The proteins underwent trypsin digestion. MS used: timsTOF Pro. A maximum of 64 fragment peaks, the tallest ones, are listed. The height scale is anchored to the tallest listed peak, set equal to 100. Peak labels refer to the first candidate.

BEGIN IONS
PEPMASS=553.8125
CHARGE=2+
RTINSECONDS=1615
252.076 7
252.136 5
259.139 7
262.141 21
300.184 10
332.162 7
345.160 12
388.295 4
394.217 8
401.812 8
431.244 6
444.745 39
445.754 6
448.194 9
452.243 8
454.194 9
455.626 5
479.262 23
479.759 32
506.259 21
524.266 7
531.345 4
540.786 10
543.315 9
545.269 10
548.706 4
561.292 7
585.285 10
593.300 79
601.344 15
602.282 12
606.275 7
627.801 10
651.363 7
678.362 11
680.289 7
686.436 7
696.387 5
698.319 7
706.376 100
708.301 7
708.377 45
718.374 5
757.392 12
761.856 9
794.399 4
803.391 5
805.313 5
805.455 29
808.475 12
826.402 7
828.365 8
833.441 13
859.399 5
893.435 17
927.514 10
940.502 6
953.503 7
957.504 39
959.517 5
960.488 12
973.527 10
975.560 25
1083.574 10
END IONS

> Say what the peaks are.
mz,ion
262.14,y_2
332.16,int. ISM
394.22,y_7-H2O^2
444.75,y_8-H2O^2
506.26,y_4
593.30,y_5
601.34,b_6
706.38,y_6
805.46,y_7
960.49,b_9

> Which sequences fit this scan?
{"LSTVISMIDK": "almost certain, 99%"}

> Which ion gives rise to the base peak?
The peak at m/z 706.376 is y_6: the last 6 residues (ISMIDK), charge 1+.

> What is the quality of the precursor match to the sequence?
We calculate m/z 553.8099, so the error is +4.6 ppm.

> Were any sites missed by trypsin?
No, none.